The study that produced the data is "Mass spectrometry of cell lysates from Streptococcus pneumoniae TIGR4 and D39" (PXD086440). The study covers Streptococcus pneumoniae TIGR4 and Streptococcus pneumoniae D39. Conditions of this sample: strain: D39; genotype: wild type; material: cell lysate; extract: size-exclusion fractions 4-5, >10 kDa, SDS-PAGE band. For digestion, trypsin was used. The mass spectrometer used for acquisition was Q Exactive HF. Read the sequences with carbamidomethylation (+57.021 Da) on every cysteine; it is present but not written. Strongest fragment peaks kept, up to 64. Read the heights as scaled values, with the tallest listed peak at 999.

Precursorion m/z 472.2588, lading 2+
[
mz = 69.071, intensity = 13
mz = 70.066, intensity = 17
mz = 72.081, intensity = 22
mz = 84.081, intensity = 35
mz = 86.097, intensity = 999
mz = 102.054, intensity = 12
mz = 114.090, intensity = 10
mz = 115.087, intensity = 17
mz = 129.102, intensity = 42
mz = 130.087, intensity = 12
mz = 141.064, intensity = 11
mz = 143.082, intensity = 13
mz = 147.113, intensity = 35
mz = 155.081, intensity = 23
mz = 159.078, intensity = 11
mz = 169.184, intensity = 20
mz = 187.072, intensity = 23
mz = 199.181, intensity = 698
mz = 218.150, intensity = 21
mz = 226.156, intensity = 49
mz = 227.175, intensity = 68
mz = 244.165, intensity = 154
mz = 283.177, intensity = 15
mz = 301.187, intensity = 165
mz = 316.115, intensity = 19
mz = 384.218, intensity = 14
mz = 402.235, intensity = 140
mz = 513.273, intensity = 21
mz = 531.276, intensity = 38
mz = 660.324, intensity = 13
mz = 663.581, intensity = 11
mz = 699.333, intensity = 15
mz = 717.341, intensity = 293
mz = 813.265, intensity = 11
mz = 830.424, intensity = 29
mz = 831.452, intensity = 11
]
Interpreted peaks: 70.066 -> imm P | 84.081 -> imm K-NH3 | 86.097 -> imm L/I | 102.054 -> imm E | 129.102 -> y1-H2O | 130.087 -> y1-NH3 | 141.064 -> int TG-H2O | 147.113 -> y1 | 155.081 -> int GP | 159.078 -> int TG | 187.072 -> int GE | 199.181 -> a2 | 226.156 -> y2-H2O | 227.175 -> b2 | 244.165 -> y2 | 283.177 -> y3-H2O | 301.187 -> y3 | 316.115 -> int GEE | 402.235 -> y4 | 531.276 -> y5 | 660.324 -> y6 | 699.333 -> y7-H2O | 717.341 -> y7 | 830.424 -> y8
Likeliest peptide: LIGEETGPK (99%)
PTMs: none | Molecular formula: C41H70N10O15 | Calculated mass: 942.5022 Da | Precursor error: +0.9 ppm | Backbone bonds with an ion: 8 of 8 | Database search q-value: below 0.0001 | Source protein: S-ribosylhomocysteine lyase (luxS, Q04MC2) | Taxon: Streptococcus pneumoniae | Neutral mass: 942.503 Da